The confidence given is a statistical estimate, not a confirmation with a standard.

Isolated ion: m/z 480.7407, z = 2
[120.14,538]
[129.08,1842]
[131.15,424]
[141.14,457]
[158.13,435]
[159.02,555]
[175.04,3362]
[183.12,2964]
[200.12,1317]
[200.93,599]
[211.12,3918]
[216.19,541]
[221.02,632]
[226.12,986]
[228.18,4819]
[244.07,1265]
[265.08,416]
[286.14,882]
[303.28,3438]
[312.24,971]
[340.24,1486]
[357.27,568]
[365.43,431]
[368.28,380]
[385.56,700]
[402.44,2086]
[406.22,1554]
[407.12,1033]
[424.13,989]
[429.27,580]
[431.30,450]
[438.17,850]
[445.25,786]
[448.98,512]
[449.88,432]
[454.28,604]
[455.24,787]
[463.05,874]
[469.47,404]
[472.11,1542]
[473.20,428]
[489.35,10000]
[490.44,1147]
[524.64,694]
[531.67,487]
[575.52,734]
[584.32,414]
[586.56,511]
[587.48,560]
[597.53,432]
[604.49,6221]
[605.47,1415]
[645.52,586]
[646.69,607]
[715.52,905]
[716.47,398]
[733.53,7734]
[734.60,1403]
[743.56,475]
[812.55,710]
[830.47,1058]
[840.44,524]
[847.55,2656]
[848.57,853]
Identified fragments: 175.04: y1 | 303.28: y2 | 402.44: y3 | 489.35: y4 | 604.49: y5 | 733.53: y6 | 847.55: y7 | 228.18: b2 | 357.27: b3 | 158.13: y1-NH3 | 286.14: y2-NH3 | 715.52: y6-H2O | 830.47: y7-NH3 | 211.12: b2-NH3 | 340.24: b3-NH3 | 454.28: b4-H2O | 455.24: b4-NH3 | 200.12: a2 | 490.44: y4 isotope | 605.47: y5 isotope | 734.60: y6 isotope | 848.57: y7 isotope
Peptide matches:
* LNEDSVQR (confident)
Modifications: none
Theoretical neutral mass: 959.4672 Da
Intensity explained: 65%
Precursor neutral mass: 959.467 Da
Order not fixed by the main ion series: none

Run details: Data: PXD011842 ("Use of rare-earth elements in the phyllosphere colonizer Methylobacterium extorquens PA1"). In terms of species, the sample is from Methylorubrum extorquens PA1. The sample: strain: PA1; material: bacterial cells. The enzyme used for digestion was trypsin. MS instrument: Orbitrap Fusion | fragmentation: HCD. Fragments were measured at unit resolution, so match them within 0.5 m/z.